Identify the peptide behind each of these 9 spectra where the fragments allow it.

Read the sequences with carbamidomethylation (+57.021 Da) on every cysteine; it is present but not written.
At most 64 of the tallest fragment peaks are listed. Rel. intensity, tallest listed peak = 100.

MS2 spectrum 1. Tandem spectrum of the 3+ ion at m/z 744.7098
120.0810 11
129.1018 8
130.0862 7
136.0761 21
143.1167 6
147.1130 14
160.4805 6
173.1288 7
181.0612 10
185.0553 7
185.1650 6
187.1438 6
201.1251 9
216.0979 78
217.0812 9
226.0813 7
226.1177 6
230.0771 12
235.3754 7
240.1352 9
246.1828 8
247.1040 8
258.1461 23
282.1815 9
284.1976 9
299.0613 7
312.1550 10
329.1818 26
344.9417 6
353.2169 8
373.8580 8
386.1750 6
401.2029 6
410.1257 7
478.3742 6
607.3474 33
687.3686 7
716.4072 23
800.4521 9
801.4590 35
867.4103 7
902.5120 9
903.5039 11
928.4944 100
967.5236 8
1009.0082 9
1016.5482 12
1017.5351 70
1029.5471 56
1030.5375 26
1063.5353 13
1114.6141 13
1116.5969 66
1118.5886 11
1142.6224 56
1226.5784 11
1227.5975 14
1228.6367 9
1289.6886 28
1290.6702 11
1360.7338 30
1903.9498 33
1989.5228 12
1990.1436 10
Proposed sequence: SQLAVYTDKYDEFQNALVK (prob. 90%)
Error: -1.5 ppm
Bonds covered: 6 of 18
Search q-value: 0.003
Measured neutral mass: 2231.108 Da
Order not fixed by the main ion series: S1-Q2, A4-V5, Y6-Y10, D11-L17
What each peak is: 216.10 b2, 1903.95 y16, 329.18 b3, 136.08 Y immonium, 147.11 y1, 1063.54 y9, 120.08 F immonium, 312.16 b3-NH3, 1009.01 y17(2+), 284.20 internal LAV, 246.18 y2, 129.10 y1-H2O, 867.41 y14(2+), 130.09 y1-NH3

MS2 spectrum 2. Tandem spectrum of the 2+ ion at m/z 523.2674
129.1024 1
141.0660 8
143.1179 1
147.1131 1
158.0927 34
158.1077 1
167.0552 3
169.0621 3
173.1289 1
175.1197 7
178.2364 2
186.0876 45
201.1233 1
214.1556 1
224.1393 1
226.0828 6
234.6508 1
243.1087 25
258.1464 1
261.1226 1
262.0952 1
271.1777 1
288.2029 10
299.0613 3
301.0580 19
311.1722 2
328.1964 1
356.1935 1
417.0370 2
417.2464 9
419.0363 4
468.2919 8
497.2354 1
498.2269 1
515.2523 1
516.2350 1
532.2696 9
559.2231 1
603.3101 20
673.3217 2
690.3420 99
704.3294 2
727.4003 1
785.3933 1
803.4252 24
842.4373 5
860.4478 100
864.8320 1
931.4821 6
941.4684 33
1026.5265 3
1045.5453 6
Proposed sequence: NAGLSADELR (prob. 99%)
Error: +0.2 ppm
Bonds covered: 9 of 9
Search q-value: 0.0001
Measured neutral mass: 1044.520 Da
Order not fixed by the main ion series: none
What each peak is: 860.45 y8, 690.34 y6, 186.09 b2, 158.09 a2, 243.11 b3, 803.43 y7, 603.31 y5, 288.20 y2, 417.25 y3, 532.27 y4, 175.12 y1, 226.08 b3-NH3, 931.48 y9, 842.44 y8-H2O, 169.06 b2-NH3, 673.32 y6-NH3, 328.20 a4, 271.18 y2-NH3, 173.13 internal LS-CO, 497.24 b6-NH3, 356.19 b4, 258.15 internal GLS, 201.12 internal LS

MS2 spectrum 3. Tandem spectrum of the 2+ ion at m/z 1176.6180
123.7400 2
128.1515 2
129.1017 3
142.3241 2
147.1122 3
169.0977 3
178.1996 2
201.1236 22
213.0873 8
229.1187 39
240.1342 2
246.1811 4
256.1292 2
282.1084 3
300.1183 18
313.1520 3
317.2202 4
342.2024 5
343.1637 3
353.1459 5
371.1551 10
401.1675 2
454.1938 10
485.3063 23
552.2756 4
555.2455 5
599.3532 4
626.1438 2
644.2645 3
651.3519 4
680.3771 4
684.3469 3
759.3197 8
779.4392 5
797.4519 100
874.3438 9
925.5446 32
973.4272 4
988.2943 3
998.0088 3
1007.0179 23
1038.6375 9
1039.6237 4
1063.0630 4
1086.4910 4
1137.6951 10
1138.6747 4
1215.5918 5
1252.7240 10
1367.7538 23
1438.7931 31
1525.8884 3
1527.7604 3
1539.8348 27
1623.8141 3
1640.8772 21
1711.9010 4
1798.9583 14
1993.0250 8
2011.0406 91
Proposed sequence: DLLPDSATTADDVLKPTNPAAVK (prob. 99%)
Error: -0.2 ppm
Bonds covered: 18 of 22
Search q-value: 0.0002
Protein: Nuclear pore complex protein Nup98-Nup96 (LOC113508908, A0A7E5X573)
Protein's organism: Trichoplusia ni
Measured neutral mass: 2351.221 Da
Order not fixed by the main ion series: D1-L2, P4-D5, P16-T17, P19-A20
What each peak is: 797.45 y8, 2011.04 y20, 229.12 b2, 925.54 y9, 1438.79 y14, 1539.83 y15, 1367.75 y13, 485.31 y5, 201.12 a2, 1640.88 y16, 300.12 internal PDS, 1798.96 y18, 1137.70 y11, 1252.72 y12, 371.16 internal PDSA, 1038.64 y10, 213.09 internal PD, 1993.03 y20-H2O, 342.20 b3, 779.44 y8-H2O, 317.22 y3, 599.35 y6, 552.28 internal PTNPAA, 1711.90 y17, 246.18 y2, 129.10 y1-H2O, 147.11 y1, 313.15 internal PTN, 282.11 internal PDS-H2O, 169.10 internal PA, 401.17 internal ADDV, 240.13 internal PAA

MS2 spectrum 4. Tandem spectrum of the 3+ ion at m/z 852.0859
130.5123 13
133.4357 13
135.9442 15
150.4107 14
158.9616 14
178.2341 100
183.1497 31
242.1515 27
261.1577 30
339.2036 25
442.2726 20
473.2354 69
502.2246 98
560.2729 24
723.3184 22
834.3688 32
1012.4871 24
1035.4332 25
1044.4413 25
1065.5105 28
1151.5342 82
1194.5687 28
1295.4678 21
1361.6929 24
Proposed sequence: DLLAAHQDGTEPIQTIQYSPDNK (prob. 90%)
Error: +0.5 ppm
Bonds covered: 7 of 22
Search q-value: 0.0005
Protein: Echinoderm microtubule-associated protein-like 2 isoform X1 (LOC113495774, A0A7E5VQQ3)
Protein's organism: Trichoplusia ni
Measured neutral mass: 2553.236 Da
Order not fixed by the main ion series: D1-E11, P12-I13, T15-Q17, P20-D21, N22-K23
What each peak is: 1151.53 b11, 473.24 y4, 834.37 y7-NH3, 261.16 y2, 1065.51 y9, 339.20 internal PIQ, 1361.69 b13, 560.27 y5, 723.32 y6

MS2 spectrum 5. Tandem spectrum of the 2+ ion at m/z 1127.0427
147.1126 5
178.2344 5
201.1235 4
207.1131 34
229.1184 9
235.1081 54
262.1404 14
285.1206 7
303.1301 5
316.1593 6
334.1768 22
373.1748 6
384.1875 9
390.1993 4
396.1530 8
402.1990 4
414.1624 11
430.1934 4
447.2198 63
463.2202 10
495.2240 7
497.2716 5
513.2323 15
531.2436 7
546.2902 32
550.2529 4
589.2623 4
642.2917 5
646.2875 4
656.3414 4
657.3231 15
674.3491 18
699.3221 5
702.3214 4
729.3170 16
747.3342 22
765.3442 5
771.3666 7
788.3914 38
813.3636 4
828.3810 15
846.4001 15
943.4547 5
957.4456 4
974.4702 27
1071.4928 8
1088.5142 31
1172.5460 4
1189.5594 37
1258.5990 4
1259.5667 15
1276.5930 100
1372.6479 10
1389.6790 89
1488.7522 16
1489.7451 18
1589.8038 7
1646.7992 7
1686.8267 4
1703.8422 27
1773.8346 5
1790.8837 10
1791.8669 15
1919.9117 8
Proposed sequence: SFVESGGTVLSTNWNQVGQDK (prob. 99%)
Error: -0.0 ppm
Bonds covered: 18 of 20
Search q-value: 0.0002
Protein: Protein SGT1 homolog (LOC113502479, A0A7E5WGP1)
Protein's organism: Trichoplusia ni
Measured neutral mass: 2252.071 Da
Order not fixed by the main ion series: S1-F2
What each peak is: 1276.59 y11, 1389.68 y12, 447.22 y4, 235.11 b2, 788.39 y7, 1189.56 y10, 207.11 a2, 546.29 y5, 1088.51 y9, 974.47 y8, 1703.84 y16, 334.18 b3, 747.33 b8-H2O, 674.35 y6, 1489.75 y13 M+1, 1488.75 y13, 1259.57 y11-NH3, 657.32 y6-NH3, 846.40 b9-H2O, 262.14 y2, 1790.88 y17, 463.22 b4, 1372.65 y12-NH3, 229.12 internal VE, 1071.49 y9-NH3, 1919.91 y18, 771.37 y7-NH3, 285.12 internal STN-H2O, 1589.80 y14, 373.17 y3-NH3, 765.34 b8, 303.13 internal STN, 1773.83 y17-NH3, 147.11 y1, 201.12 internal TV, 390.20 y3, 550.25 b5, 430.19 y4-NH3, 1686.83 y16-NH3, 957.45 y8-NH3, 646.29 b7-H2O, 589.26 b6-H2O, 1172.55 y10-NH3, 656.34 y6-H2O

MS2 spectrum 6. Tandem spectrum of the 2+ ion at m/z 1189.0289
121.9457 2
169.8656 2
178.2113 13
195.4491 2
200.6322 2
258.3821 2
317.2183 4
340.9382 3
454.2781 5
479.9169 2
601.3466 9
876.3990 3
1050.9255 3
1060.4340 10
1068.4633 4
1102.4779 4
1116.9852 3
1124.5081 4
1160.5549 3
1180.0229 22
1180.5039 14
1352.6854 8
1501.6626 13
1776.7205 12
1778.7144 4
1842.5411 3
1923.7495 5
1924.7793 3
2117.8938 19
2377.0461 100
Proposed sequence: ELQADFEGRNPEDCDFHGIK (prob. 90%)
Error: -0.3 ppm
Bonds covered: 7 of 19
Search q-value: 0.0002
Measured neutral mass: 2376.043 Da
Order not fixed by the main ion series: L2-N10, P11-D13, C14-D15, I19-K20
What each peak is: 2377.05 p, 1180.02 p-H2O(2+), 2117.89 b18, 1180.50 p-NH3(2+), 1501.66 b13, 1776.72 b15, 601.35 y5, 454.28 y4, 1102.48 y9-H2O, 1124.51 y19(2+), 317.22 y3, 876.40 y7, 1160.55 b10, 1050.93 b18-NH3(2+)

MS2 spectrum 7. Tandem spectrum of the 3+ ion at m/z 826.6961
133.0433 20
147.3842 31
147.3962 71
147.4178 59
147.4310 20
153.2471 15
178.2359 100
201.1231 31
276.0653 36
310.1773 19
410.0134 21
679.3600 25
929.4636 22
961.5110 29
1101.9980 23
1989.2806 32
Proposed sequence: CDSTPSRAPDMTSQSVMDFFAK (prob. 60%); another sequence or form (prob. 40%)
Measured neutral mass: 2477.066 Da
What each peak is: 276.07 b2, 201.12 y2-NH3, 1102.00 y20(2+), 133.04 a1

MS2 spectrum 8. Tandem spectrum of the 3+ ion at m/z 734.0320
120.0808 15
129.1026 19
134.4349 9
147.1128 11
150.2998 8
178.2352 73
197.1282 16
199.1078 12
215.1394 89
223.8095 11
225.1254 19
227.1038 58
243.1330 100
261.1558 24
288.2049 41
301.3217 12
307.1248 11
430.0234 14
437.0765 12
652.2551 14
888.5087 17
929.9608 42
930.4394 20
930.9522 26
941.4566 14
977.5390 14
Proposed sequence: ELVPEFYDTEGKGDFLVNK (prob. 90%)
Error: +0.3 ppm
Bonds covered: 5 of 18
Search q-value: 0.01
Protein: Protein FAN-like (LOC113493232, A0A7E5VF10)
Protein's organism: Trichoplusia ni
Measured neutral mass: 2199.074 Da
Order not fixed by the main ion series: E1-L2, P4-E10, G11-V17
What each peak is: 243.13 b2, 215.14 a2, 227.10 internal PE, 929.96 y16(2+), 261.16 y2, 129.10 y1-H2O, 225.13 b2-H2O, 197.13 internal VP, 120.08 F immonium, 977.54 y9, 199.11 internal PE-CO, 147.11 y1

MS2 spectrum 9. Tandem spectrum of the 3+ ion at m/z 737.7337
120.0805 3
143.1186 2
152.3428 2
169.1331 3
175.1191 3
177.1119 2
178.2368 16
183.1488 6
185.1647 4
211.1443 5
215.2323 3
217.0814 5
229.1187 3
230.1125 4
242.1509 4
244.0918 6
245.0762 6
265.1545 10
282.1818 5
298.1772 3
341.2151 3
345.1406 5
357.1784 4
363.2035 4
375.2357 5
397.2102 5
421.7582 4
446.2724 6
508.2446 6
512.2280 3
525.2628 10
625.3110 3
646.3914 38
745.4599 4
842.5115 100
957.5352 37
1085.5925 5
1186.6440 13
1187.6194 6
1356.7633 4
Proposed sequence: DEPLSTVLGITQDPVSIASIR (prob. 99%)
Error: -0.1 ppm
Bonds covered: 11 of 20
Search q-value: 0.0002
Protein: Uncharacterized protein LOC113506349 (LOC113506349, A0A7E5WXH1)
Protein's organism: Trichoplusia ni
Measured neutral mass: 2210.179 Da
Order not fixed by the main ion series: D1-E2, P3-L8, G9-I10, S16-I17, S19-I20
What each peak is: 842.51 y8, 646.39 y6, 957.54 y9, 1186.64 y11, 244.09 internal QD, 446.27 y4, 245.08 b2, 183.15 internal PL-CO, 217.08 a2, 345.14 internal TQD, 211.14 internal PL, 1085.59 y10, 375.24 y3, 421.76 y8(2+), 745.46 y7, 230.11 internal TQ, 1356.76 y13, 175.12 y1, 298.18 internal PLS

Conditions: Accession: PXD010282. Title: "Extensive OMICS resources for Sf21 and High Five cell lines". Species in the dataset: Spodoptera frugiperda and Trichoplusia ni. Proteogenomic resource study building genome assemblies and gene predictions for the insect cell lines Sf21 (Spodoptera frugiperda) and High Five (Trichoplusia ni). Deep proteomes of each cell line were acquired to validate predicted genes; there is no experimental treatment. The protease used was trypsin. Fragment peaks have been charge-reduced to 1+ wherever their charge could be determined.